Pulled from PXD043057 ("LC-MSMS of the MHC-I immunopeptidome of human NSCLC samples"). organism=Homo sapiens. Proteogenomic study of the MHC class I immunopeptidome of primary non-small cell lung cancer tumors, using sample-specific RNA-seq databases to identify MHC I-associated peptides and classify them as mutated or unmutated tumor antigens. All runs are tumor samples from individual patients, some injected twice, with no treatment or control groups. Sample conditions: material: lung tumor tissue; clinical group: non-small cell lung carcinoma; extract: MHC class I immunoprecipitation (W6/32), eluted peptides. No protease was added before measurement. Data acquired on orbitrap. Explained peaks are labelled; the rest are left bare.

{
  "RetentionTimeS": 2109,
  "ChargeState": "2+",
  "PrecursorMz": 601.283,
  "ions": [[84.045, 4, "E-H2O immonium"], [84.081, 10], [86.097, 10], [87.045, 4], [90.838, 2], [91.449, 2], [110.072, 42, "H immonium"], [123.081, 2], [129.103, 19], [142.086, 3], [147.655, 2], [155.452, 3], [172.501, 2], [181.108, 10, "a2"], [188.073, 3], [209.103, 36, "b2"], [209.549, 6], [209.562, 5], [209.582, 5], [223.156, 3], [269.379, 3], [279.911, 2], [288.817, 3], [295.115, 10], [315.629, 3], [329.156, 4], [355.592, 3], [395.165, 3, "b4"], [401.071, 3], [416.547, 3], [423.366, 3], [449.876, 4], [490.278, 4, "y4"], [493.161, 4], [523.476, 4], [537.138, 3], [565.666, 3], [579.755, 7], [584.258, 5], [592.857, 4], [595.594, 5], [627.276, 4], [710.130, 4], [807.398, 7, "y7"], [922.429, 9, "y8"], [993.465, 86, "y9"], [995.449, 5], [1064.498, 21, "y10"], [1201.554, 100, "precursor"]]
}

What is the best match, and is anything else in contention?
1) HAADTSEARPF [0.99]

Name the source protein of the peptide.
SPATS2-like protein (SPATS2L, Q9NUQ6), residues 513 to 523.

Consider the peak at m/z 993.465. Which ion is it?
At m/z 993.465 the ion is y9, which denotes the last 9 residues (ADTSEARPF), charge 1+.